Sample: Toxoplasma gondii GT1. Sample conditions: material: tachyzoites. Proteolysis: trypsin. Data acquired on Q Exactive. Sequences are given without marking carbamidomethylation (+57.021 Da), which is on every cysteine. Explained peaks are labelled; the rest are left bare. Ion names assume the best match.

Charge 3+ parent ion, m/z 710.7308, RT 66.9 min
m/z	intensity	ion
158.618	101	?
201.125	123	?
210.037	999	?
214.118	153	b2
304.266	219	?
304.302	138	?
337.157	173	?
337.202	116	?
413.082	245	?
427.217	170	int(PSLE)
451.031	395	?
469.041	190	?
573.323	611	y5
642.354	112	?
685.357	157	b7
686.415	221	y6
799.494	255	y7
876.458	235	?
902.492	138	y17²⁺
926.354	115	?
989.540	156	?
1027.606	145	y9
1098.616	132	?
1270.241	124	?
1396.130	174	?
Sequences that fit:
  VNLSEAAFSLADILLPSLEK | probable
Theoretical neutral mass: 2129.1620 Da | Explained intensity: 33% | Cleavages seen: 7 of 19 | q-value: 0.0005 | Order not fixed by the main ion series: V1-N2, S4-A7, F8-A11, D12-I13, P16-K20